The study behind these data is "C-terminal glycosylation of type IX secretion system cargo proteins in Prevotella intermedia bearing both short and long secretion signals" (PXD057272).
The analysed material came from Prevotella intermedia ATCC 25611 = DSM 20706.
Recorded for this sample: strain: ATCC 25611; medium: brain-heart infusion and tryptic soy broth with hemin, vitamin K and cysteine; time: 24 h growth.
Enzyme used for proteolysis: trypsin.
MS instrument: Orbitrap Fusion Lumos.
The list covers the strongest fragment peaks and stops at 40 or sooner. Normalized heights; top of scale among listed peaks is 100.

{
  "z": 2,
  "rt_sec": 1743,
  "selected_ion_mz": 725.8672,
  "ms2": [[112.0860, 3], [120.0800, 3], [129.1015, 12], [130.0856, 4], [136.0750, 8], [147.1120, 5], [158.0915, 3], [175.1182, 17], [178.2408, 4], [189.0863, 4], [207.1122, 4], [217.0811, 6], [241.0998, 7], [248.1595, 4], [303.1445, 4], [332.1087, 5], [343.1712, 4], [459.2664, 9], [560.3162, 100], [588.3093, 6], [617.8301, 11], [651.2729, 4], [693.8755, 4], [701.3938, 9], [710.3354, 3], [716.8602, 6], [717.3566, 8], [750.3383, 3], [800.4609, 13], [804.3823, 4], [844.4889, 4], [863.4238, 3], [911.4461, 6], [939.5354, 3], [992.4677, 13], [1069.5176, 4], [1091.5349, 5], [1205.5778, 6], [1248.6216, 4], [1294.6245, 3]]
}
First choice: SEDYRVIEVNAR
Estimated confidence: near certain
Competing matches: none in contention
Modified residues: none
Chemical formula: C61H99N19O22
Monoisotopic mass: 1449.7212 Da
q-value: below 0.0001
Order not fixed by the main ion series: S1-E2, Y4-R5
Fragment annotation:
112.0860 → imm R-NH3
136.0750 → imm Y
158.0915 → y1-NH3
175.1182 → y1
189.0863 → a2
217.0811 → b2
332.1087 → b3
343.1712 → y3-NH3
459.2664 → y4
560.3162 → y9^2
588.3093 → y5
617.8301 → y10^2
651.2729 → b5
701.3938 → y6
716.8602 → precursor-H2O^2
717.3566 → precursor-NH3^2
750.3383 → b6
800.4609 → y7
863.4238 → b7
939.5354 → y8-NH3
992.4677 → b8
1091.5349 → b9
1205.5778 → b10